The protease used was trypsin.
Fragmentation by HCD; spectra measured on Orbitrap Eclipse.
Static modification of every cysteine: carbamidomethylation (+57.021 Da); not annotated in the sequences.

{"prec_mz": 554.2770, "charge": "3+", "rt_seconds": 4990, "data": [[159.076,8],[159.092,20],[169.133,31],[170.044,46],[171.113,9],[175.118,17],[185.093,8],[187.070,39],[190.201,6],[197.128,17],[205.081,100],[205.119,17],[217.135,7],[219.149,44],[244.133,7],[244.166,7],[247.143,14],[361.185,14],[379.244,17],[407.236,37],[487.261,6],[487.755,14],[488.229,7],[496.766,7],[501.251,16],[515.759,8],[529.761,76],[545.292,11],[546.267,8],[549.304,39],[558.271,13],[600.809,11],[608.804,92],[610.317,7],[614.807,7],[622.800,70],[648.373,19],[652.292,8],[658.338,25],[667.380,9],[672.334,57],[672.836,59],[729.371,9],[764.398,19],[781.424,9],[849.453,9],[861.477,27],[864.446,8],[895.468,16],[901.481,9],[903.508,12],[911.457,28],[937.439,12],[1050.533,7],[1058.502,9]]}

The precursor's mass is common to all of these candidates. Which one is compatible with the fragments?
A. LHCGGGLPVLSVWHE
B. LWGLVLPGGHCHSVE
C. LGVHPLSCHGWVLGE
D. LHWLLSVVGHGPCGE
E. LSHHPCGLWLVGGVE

Best fit: C
Ion matches (b and y): 0 for A, 0 for B, 9 for C, 1 for D and 0 for E.

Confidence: confident, 99%
Identified fragments: 205.081: y2, 529.761: b10^2, 622.800: b11^2, 672.836: b12^2 iso1, 672.334: b12^2, 187.070: y2-H2O, 407.236: b4, 159.092: Imm-W, 379.244: a4, 501.251: b9^2, 1058.502: b10, 171.113: b2, 864.446: b8